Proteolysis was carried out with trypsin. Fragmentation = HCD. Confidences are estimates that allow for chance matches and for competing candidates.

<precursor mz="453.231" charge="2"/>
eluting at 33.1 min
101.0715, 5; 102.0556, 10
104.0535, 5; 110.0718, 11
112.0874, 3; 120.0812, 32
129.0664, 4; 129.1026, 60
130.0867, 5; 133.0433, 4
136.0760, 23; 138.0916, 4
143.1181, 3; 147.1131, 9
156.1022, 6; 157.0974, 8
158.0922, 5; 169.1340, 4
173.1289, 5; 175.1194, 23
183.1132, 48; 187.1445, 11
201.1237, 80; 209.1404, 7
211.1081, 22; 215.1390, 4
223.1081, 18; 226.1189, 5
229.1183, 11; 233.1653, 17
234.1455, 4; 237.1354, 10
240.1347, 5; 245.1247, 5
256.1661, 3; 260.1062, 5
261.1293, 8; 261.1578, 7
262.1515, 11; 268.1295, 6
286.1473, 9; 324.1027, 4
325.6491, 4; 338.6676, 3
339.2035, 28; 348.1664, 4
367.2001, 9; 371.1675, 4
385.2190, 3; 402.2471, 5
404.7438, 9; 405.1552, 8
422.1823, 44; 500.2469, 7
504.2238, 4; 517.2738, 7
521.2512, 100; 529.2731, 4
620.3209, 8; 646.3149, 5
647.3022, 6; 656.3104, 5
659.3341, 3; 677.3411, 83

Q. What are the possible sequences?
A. EVGVVC(cam)SR (confidence 99%)

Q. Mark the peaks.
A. y1 (175.12); y2 (262.15); y3 (422.18); y4 (521.25); y4²⁺ (261.13); y5 (620.32); y6 (677.34); b2 (229.12); y1-NH3 (158.09); y2-NH3 (245.12); y3-NH3 (405.16); y4-NH3 (504.22); y6-H2O (659.33); b2-H2O (211.11); b3-H2O (268.13); b4-H2O (367.20); a1 (102.06); a2 (201.12); internal VG-CO (129.10); internal VG (157.10); internal VGV (256.17); internal VC(cam) (260.11); imm(R-NH3) (112.09); imm(C(cam)) (133.04)

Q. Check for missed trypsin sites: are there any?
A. None.

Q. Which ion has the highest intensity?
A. The ion observed at m/z 521.2512 is y4. It represents the last 4 residues (VCSR), charge 1+.

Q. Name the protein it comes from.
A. Scavenger receptor cysteine-rich type 1 protein M160 (CD163L1, Q9NR16), residues 889 to 896.